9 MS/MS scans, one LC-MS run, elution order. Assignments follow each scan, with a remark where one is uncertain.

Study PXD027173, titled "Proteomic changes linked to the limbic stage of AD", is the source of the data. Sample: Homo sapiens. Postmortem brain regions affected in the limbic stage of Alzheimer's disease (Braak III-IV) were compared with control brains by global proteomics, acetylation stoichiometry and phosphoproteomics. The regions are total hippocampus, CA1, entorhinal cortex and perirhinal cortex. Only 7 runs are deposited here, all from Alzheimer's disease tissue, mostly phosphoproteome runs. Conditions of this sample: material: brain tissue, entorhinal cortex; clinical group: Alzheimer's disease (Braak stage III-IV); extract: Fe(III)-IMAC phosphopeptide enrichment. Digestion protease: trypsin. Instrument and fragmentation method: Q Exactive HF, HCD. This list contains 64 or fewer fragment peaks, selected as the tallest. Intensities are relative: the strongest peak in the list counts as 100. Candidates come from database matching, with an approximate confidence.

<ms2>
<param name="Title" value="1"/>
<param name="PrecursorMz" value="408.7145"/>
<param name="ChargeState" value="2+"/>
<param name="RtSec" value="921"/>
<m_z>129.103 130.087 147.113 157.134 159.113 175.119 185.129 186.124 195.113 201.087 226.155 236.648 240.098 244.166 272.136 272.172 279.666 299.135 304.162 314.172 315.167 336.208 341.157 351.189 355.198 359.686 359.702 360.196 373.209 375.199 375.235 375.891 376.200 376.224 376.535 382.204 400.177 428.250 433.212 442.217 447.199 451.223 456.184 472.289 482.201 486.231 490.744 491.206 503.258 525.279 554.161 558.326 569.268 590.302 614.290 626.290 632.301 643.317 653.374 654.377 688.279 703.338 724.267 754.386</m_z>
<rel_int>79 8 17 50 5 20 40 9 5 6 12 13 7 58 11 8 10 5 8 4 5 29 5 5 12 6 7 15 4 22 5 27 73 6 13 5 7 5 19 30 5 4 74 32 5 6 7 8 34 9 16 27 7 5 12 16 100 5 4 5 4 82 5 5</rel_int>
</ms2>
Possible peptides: {"LAEQAER": "95%"}
Chemical formula: C33H57N11O13 | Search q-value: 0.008
Peaks accounted for: 175.119 y1; 304.162 y2; 375.199 y3; 503.258 y4; 632.301 y5; 703.338 y6; 185.129 b2; 314.172 b3; 486.231 y4-NH3; 614.290 y5-H2O; 157.134 a2

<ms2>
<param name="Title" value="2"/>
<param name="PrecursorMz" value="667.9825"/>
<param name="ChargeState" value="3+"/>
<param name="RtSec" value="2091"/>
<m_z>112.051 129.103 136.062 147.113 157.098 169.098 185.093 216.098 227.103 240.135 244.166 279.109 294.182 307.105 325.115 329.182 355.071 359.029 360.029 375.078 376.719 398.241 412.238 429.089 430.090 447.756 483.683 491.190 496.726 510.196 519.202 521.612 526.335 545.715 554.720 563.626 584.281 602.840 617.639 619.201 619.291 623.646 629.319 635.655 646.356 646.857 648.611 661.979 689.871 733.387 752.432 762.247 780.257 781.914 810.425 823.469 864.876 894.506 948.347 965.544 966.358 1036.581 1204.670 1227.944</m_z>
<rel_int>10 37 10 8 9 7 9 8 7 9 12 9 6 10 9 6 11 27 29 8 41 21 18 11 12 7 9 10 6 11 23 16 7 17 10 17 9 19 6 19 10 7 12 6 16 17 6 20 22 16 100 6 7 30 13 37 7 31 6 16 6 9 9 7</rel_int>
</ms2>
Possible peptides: {"QSS(ph)GPSSSPAAAAAPEKPGPK": "85%", "QS(ph)SGPSSSPAAAAAPEKPGPK": "10%"}
Chemical formula: C81H133N24O33P | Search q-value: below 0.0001 | From protein: CAP-Gly domain-containing linker protein 2 (CLIP2, Q9UDT6)
Peaks accounted for for the leading candidate: 147.113 y1; 244.166 y2; 398.241 y4; 526.335 y5; 752.432 y7; 376.719 y7++; 823.469 y8; 412.238 y8++; 894.506 y9; 447.756 y9++; 965.544 y10; 1036.581 y11; 1204.670 y13; 602.840 y13++; 646.356 y14++; 689.871 y15++; 733.387 y16++; 781.914 y17++; 810.425 y18++; 216.098 b2; 966.358 b10; 129.103 y1-H2O; 780.257 b8-H2O; 948.347 b10-H2O; 661.979 precursor-H2O+++; 157.098 internal PS-CO; 169.098 internal PA; 185.093 internal PS; 227.103 internal PE; 240.135 internal PAA; 646.857 y14++ isotope

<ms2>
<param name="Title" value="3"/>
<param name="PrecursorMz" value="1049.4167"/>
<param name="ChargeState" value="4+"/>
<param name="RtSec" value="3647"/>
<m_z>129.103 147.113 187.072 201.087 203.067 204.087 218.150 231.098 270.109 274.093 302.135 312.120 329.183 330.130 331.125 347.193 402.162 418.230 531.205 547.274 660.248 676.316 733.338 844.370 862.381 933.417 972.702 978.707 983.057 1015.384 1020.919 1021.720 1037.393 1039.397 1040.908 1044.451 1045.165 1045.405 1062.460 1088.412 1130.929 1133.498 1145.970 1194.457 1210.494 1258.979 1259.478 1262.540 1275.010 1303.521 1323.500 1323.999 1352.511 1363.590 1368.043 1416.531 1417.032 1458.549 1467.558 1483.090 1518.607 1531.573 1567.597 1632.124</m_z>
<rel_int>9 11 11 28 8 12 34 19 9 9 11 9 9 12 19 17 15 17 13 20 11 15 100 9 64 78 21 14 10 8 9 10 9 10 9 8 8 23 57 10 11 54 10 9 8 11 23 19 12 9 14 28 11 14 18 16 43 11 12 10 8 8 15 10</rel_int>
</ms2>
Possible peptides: {"SDQAEEGGSEKEGS(ph)SEKEEGEQEEGETEAEAEGEEAEAK": "35%", "SDQAEEGGS(ph)EKEGSSEKEEGEQEEGETEAEAEGEEAEAK": "35%", "SDQAEEGGSEKEGSS(ph)EKEEGEQEEGETEAEAEGEEAEAK": "30%"}
From protein: Neurofilament medium polypeptide (NEFM, P07197)
Peaks accounted for for the leading candidate: 147.113 y1; 218.150 y2; 347.193 y3; 418.230 y4; 547.274 y5; 676.316 y6; 733.338 y7; 862.381 y8; 933.417 y9; 1062.460 y10; 1133.498 y11; 1262.540 y12; 1363.590 y13; 203.067 b2; 331.125 b3; 402.162 b4; 531.205 b5; 660.248 b6; 1037.393 b19++; 1194.457 b22++; 1258.979 b23++; 1323.500 b24++; 1416.531 b26++; 1531.573 b28++; 129.103 y1-H2O; 329.183 y3-H2O; 844.370 y8-H2O; 1044.451 y10-H2O; 1458.549 b27-NH3++; 1045.165 precursor-NH3++++; 187.072 internal EG; 201.087 internal AE; 231.098 internal ET; 302.135 internal TEA; 312.120 internal AEE-H2O; 330.130 internal AEE; 1259.478 b23++ isotope; 1323.999 b24++ isotope; 1417.032 b26++ isotope

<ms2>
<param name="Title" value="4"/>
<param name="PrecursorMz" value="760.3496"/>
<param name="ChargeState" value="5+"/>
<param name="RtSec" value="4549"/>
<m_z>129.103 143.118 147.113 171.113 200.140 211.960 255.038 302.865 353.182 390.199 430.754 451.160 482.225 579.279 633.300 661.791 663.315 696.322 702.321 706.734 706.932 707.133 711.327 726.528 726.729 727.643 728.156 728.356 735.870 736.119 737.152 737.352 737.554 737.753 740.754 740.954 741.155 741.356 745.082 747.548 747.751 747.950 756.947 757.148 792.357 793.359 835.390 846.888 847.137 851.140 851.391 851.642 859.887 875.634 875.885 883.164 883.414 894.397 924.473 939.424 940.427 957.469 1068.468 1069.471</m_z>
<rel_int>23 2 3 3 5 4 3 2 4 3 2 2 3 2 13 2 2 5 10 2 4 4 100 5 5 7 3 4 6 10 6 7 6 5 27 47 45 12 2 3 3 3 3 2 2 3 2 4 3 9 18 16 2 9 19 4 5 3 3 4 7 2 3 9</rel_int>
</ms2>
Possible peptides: {"VAKPDLVHQEAVDKEES(ph)YESSGEHESLTM(ox)ESLK": "15%", "VAKPDLVHQEAVDKEESYES(ph)SGEHESLTM(ox)ESLK": "15%", "VAKPDLVHQEAVDKEESY(ph)ESSGEHESLTM(ox)ESLK": "10%", "VAKPDLVHQEAVDKEESYESS(ph)GEHESLTM(ox)ESLK": "10%"}
Peaks accounted for for the leading candidate: 147.113 y1; 924.473 y8; 171.113 b2; 430.754 b8++; 129.103 y1-H2O; 143.118 a2; 740.754 precursor-H3PO4^5; 747.548 precursor-CH4SO^5; 756.947 precursor-NH3^5; 740.954 precursor-H3PO4^5 isotope; 741.155 precursor-H3PO4^5 2nd isotope; 741.356 precursor-H3PO4^5 3rd isotope; 747.751 precursor-CH4SO^5 isotope; 747.950 precursor-CH4SO^5 2nd isotope; 757.148 precursor-NH3^5 isotope

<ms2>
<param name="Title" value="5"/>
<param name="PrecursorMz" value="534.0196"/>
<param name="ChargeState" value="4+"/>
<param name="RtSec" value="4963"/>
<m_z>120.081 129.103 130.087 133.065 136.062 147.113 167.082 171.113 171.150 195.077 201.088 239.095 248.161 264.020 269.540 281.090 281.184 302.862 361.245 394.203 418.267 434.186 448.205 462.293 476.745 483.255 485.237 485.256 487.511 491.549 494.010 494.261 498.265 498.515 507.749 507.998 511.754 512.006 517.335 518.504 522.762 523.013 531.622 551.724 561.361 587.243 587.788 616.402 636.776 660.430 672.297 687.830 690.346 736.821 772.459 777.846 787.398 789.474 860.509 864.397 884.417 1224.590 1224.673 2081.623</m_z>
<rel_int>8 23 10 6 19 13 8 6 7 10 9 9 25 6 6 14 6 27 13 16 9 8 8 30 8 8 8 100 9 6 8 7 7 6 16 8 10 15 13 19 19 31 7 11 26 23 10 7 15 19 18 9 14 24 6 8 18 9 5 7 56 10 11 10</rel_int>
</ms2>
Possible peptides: none found

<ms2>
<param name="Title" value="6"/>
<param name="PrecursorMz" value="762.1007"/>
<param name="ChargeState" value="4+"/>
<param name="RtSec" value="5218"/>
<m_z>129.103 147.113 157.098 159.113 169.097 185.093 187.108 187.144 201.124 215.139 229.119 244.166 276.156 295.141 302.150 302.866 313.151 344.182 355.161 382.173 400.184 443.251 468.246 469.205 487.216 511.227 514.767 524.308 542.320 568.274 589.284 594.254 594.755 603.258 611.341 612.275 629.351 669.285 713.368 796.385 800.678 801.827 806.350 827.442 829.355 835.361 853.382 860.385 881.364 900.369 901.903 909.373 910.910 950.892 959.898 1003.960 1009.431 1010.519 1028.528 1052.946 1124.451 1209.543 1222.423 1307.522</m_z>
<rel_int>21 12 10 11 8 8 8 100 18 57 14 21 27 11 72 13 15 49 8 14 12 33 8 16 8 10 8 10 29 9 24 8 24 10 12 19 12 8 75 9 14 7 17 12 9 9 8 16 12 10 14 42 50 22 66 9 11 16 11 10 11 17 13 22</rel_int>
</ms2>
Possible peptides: {"TLEVVSPSQSVTGSAGHTPYYQS(ph)PTDEK": "98%"}
Chemical formula: C128H198N33O51P | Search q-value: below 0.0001 | From protein: Microtubule-associated protein 1B (MAP1B, P46821)
Peaks accounted for: 147.113 y1; 276.156 y2; 589.284 y5; 1307.522 y10; 801.827 y13++; 909.373 y16++; 959.898 y17++; 1009.431 y18++; 1052.946 y19++; 806.350 y22+++; 835.361 y23+++; 215.139 b2; 344.182 b3; 443.251 b4; 542.320 b5; 629.351 b6; 1028.528 b10; 129.103 y1-H2O; 1209.543 y10-H3PO4; 860.385 y16-H3PO4++; 900.369 y16-H2O++; 910.910 y17-H3PO4++; 950.892 y17-H2O++; 1003.960 y19-H3PO4++; 524.308 b5-H2O; 611.341 b6-H2O; 1010.519 b10-H2O; 187.144 a2; 157.098 internal SP-CO; 159.113 internal VS-CO; 169.097 internal VS-H2O; 185.093 internal SP; 187.108 internal VS; 201.124 internal VT; 229.119 internal EV; 295.141 internal PSQ-H2O; 313.151 internal PSQ; 400.184 internal SPSQ

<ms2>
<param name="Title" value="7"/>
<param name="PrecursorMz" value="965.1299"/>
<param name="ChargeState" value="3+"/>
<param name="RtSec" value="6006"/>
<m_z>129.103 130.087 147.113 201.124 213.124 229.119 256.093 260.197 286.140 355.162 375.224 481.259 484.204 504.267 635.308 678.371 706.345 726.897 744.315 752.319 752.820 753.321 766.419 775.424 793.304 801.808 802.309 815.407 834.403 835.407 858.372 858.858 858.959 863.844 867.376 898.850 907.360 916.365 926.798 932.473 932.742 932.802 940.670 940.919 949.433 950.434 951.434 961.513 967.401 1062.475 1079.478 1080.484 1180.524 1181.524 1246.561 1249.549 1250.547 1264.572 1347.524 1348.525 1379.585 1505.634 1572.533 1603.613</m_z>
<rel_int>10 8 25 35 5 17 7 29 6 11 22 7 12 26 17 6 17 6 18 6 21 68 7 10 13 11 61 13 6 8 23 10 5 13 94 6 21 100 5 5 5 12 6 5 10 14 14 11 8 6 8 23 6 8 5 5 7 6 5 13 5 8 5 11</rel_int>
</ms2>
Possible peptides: {"EVHDELEDLPS(ph)PPPPLSPPPTTSPHK": "55%", "EVHDELEDLPSPPPPLS(ph)PPPTTSPHK": "30%"}
From protein: Gephyrin (GPHN, Q9NQX3)
Peaks accounted for for the leading candidate: 147.113 y1; 961.513 y9; 481.259 y9++; 678.371 y13++; 726.897 y14++; 775.424 y15++; 229.119 b2; 967.401 b8; 484.204 b8++; 1080.484 b9; 129.103 y1-H2O; 130.087 y1-NH3; 766.419 y15-H2O++; 1062.475 b9-H2O; 1246.561 b11-H3PO4; 201.124 a2; 932.473 precursor-H3PO4+++; 932.802 precursor-H3PO4+++ isotope

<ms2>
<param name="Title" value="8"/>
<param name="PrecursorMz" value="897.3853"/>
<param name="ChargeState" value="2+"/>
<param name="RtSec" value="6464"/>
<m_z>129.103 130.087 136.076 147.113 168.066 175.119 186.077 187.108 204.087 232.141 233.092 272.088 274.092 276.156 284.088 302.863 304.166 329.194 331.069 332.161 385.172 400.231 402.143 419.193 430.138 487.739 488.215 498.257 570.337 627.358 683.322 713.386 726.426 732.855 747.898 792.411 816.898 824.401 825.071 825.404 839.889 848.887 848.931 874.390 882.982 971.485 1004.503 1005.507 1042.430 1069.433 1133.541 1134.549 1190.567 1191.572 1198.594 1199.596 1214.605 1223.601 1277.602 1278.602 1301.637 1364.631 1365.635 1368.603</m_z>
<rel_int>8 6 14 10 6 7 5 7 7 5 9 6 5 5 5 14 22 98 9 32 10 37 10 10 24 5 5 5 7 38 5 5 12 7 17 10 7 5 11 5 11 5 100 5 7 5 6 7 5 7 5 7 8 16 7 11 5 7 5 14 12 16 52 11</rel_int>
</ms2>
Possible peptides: {"S(ph)YVSSGEM(ox)MVGGLAPGR": "60%", "S(ph)YVSSGEMM(ox)VGGLAPGR": "40%"}
From protein: Glial fibrillary acidic protein (GFAP, P14136)
Peaks accounted for for the leading candidate: 175.119 y1; 232.141 y2; 329.194 y3; 400.231 y4; 570.337 y6; 627.358 y7; 726.426 y8; 1004.503 y10; 1133.541 y11; 1190.567 y12; 1277.602 y13; 1364.631 y14; 331.069 b2; 430.138 b3; 233.092 b2-H3PO4; 332.161 b3-H3PO4; 419.193 b4-H3PO4; 1069.433 b10-H3PO4; 402.143 a3; 187.108 internal VS; 136.076 immonium Y; 1005.507 y10 isotope; 1134.549 y11 isotope

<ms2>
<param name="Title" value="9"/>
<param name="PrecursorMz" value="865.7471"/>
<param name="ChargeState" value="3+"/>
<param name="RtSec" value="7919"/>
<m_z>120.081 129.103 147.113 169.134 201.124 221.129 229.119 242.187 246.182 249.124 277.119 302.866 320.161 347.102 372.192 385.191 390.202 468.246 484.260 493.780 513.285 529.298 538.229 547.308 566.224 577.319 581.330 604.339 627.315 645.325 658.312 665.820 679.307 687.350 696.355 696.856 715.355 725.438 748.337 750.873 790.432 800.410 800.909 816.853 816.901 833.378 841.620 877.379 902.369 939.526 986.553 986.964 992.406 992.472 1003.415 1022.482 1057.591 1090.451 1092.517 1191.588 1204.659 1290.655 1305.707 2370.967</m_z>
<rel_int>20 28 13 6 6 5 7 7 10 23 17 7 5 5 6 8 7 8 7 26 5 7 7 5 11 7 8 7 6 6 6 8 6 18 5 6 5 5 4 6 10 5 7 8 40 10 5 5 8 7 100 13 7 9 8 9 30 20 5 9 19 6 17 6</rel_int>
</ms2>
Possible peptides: {"EFIATTPSITTETISTTMENS(ph)LK": "50%", "EFIATTPSITTETISTT(ph)MENSLK": "40%"}
From protein: Band 4.1-like protein 1 (EPB41L1, Q9H4G0)
Peaks accounted for for the leading candidate: 147.113 y1; 902.369 y7; 1003.415 y8; 1090.451 y9; 277.119 b2; 390.202 b3; 129.103 y1-H2O; 242.187 y2-H2O; 992.472 y9-H3PO4; 372.192 b3-H2O; 645.325 b6-H2O; 249.124 a2; 120.081 immonium F